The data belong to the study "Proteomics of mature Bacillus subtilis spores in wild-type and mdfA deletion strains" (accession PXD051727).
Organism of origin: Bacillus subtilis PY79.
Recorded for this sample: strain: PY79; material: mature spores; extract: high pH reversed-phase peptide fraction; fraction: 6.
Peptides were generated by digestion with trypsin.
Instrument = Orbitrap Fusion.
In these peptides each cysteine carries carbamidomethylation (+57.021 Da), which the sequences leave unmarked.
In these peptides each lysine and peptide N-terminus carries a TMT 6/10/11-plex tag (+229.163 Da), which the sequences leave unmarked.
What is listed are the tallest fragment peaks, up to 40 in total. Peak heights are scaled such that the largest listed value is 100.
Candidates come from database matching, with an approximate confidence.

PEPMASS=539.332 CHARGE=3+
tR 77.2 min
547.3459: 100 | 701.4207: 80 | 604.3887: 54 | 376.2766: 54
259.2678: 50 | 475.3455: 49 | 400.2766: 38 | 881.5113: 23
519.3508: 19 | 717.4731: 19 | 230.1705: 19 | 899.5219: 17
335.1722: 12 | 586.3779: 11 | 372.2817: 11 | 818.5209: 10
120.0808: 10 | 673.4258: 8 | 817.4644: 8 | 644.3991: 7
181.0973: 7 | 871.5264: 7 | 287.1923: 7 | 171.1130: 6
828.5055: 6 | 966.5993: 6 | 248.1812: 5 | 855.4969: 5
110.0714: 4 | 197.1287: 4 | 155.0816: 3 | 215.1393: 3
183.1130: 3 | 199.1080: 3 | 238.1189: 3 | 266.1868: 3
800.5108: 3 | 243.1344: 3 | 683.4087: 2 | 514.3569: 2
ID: GLFPGPTIEVK, 99%
Intensity explained: 84%
Measured neutral mass: 1614.974 Da
Termini: one end was not made by the enzyme
Fragment ions:
| m/z | ion |
|---|---|
| 376.2766 | y1 |
| 475.3455 | y2 |
| 604.3887 | y3 |
| 717.4731 | y4 |
| 818.5209 | y5 |
| 287.1923 | b1 |
| 400.2766 | b2 |
| 547.3459 | b3 |
| 644.3991 | b4 |
| 701.4207 | b5 |
| 899.5219 | b7 |
| 586.3779 | y3-H2O |
| 800.5108 | y5-H2O |
| 683.4087 | b5-H2O |
| 881.5113 | b7-H2O |
| 372.2817 | a2 |
| 519.3508 | a3 |
| 673.4258 | a5 |
| 871.5264 | a7 |
| 155.0816 | internal-PG |
| 171.1130 | internal-PT-CO |
| 181.0973 | internal-PT-H2O |
| 197.1287 | internal-TI-H2O |
| 199.1080 | internal-PT |
| 215.1393 | internal-TI |
| 243.1344 | internal-IE |
| 120.0808 | imm F |
| 230.1705 | whole tag |